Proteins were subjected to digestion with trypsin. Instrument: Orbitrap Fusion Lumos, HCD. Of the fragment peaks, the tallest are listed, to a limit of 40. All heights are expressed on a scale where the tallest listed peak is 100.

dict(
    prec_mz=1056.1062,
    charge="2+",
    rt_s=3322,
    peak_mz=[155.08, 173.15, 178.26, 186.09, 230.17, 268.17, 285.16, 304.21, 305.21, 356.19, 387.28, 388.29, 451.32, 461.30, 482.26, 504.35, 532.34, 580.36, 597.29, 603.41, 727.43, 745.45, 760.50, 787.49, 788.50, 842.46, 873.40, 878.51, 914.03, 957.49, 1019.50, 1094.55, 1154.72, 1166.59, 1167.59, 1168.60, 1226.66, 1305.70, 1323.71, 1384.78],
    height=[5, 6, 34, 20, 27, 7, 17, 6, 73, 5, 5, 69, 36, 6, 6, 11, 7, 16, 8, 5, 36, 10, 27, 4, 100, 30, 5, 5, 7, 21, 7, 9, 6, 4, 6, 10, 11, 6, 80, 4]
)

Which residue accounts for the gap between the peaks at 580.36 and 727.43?
Gap of 147.07 observed, consistent with residue mass 147.07 for phenylalanine (F).

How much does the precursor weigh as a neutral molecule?
Subtract 1.00728 from the m/z and multiply the result by 2: 2110.198 Da.

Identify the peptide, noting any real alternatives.
* ANVAK(tmtpro)PGLVDDFEK(tmtpro) 99%

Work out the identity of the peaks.
y1 (451.32) | y2 (580.36) | y3 (727.43) | y4 (842.46) | y5 (957.49) | y8 (1226.66) | y9 (1323.71) | y10++ (878.51) | y11++ (914.03) | b2 (186.09) | b3 (285.16) | b4 (356.19) | b5 (788.50) | b9 (1154.72) | b11 (1384.78) | y9-H2O (1305.70) | a5 (760.50) | int(PG) (155.08) | int(PGL) (268.17) | int(PGLVD) (482.26) | int(AK(tmtpro)) (504.35) | int(PGLVDD) (597.29) | int(VAK(tmtpro)) (603.41) | cleaved tag (305.21)

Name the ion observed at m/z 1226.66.
That's y8 at m/z 1226.66, in other words the last 8 residues (GLVDDFEK), charge 1+.

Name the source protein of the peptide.
ATP synthase peripheral stalk subunit d, mitochondrial (Atp5pd, Q9DCX2), residues 59 to 72.